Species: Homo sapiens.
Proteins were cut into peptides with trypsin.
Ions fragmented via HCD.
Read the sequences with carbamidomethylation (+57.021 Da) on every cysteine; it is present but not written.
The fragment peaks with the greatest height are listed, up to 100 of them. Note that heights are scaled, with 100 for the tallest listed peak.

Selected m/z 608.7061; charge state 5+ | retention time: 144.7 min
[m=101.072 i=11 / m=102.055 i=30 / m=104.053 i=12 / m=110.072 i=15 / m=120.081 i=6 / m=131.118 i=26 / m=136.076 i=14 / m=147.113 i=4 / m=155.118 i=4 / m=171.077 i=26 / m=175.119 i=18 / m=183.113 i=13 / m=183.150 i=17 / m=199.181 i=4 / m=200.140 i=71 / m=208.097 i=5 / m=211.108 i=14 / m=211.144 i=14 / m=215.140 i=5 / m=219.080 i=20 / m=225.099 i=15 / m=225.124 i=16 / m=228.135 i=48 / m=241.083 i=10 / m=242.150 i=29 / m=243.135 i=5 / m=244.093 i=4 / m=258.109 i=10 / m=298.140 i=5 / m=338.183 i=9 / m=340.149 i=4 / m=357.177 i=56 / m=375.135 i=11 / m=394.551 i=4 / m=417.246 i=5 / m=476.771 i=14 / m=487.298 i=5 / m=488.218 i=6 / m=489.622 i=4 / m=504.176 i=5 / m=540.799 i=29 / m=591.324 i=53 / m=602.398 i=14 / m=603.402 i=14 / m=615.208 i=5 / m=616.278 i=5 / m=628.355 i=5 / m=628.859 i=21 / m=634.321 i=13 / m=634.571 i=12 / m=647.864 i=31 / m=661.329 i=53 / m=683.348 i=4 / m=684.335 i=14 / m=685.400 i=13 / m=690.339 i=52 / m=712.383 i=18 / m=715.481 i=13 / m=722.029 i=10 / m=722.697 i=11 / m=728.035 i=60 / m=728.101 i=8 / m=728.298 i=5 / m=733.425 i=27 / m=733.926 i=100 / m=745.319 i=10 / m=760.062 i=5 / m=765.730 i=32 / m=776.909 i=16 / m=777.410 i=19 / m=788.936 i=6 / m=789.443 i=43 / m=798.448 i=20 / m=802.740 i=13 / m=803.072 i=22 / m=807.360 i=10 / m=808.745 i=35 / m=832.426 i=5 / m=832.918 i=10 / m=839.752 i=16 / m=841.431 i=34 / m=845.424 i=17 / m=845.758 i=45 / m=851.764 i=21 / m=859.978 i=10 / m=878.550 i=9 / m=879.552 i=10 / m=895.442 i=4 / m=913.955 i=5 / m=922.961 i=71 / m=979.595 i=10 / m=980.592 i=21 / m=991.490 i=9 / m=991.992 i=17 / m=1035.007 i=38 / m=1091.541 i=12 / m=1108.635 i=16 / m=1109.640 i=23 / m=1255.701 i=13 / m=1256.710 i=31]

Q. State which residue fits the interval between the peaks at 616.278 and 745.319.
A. gap=129.041; residue=glutamate (E); residue mass=129.043

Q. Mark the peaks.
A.
175.119 y1+ +R
417.246 y3+ +LE
683.348 y5+ +HE
476.771 y7++ +LR
540.799 y8++ +Q
591.324 y9++ +T
394.551 y9+++
647.864 y10++ +L
712.383 y11++ +E
776.909 y12++ +E
841.431 y13++ +E
922.961 y14++ +Y
991.490 y15++ +H
661.329 y15+++
1035.007 y16++ +S
690.339 y16+++
1091.541 y17++ +I
728.035 y17+++
765.730 y18+++ +I
808.745 y19+++ +E
242.150 b2+ +LQ
357.177 b3+ +D
488.218 b4+ +M
616.278 b5+ +Q
745.319 b6+ +E
832.426 y13-H2O++
832.918 y13-NH3++
913.955 y14-H2O++
225.124 b2-NH3+
340.149 b3-NH3+
728.298 b6-NH3+
215.140 internal-LT
225.099 internal-SH
243.135 internal-EI
244.093 internal-QD
258.109 internal-QE
338.183 internal-ISH
375.135 internal-QDM
504.176 internal-DMQE
101.072 Q immonium
102.055 E immonium
104.053 M immonium
110.072 H immonium
136.076 Y immonium
777.410 y12++ isotope
991.992 y15++ isotope

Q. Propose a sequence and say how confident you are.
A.
1. LQDMQEIISHYEEELTQLRHELER [0.99]